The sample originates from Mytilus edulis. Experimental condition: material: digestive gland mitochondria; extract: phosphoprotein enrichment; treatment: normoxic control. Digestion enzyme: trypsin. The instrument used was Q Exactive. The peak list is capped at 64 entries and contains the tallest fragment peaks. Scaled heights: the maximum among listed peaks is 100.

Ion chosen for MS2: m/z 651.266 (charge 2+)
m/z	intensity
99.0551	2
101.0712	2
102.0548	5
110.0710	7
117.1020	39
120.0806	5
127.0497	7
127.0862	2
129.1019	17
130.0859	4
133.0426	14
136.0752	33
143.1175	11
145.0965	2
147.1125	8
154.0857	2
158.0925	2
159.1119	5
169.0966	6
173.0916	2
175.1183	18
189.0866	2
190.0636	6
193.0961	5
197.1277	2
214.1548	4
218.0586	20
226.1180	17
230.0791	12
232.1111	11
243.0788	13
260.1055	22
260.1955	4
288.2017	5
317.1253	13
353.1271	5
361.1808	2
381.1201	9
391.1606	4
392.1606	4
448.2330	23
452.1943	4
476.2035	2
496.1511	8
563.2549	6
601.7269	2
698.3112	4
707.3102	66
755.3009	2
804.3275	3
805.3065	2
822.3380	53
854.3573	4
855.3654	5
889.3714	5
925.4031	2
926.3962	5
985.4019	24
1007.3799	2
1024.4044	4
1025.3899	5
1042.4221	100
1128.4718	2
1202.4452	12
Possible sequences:
#1 VC[+57.0215]GYDGSDC[+57.0215]IR - 0.99
Chemical formula: C51H80N16O20S2 | Calculated monoisotopic mass: 1300.5176 Da | Explained intensity: 66% | Backbone bonds with an ion: 9 of 10 | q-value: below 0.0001
Ion assignments:
99.0551	2	?
101.0712	2	?
102.0548	5	?
110.0710	7	?
117.1020	39	?
120.0806	5	?
127.0497	7	?
127.0862	2	?
129.1019	17	?
130.0859	4	?
133.0426	14	imm. C(cam)
136.0752	33	imm. Y
143.1175	11	?
145.0965	2	?
147.1125	8	?
154.0857	2	?
158.0925	2	y1-NH3
159.1119	5	?
169.0966	6	?
173.0916	2	?
175.1183	18	y1
189.0866	2	?
190.0636	6	C[+57.0215]G-CO internal
193.0961	5	?
197.1277	2	?
214.1548	4	?
218.0586	20	C[+57.0215]G internal
226.1180	17	?
230.0791	12	?
232.1111	11	a2
243.0788	13	?
260.1055	22	b2
260.1955	4	?
288.2017	5	y2
317.1253	13	b3
353.1271	5	?
361.1808	2	?
381.1201	9	C[+57.0215]GY internal
391.1606	4	?
392.1606	4	?
448.2330	23	y3
452.1943	4	?
476.2035	2	?
496.1511	8	C[+57.0215]GYD internal
563.2549	6	y4
601.7269	2	y10++
698.3112	4	?
707.3102	66	y6
755.3009	2	?
804.3275	3	y7-H2O
805.3065	2	y7-NH3
822.3380	53	y7
854.3573	4	?
855.3654	5	?
889.3714	5	?
925.4031	2	?
926.3962	5	?
985.4019	24	y8
1007.3799	2	?
1024.4044	4	y9-H2O
1025.3899	5	y9-NH3
1042.4221	100	y9
1128.4718	2	?
1202.4452	12	y10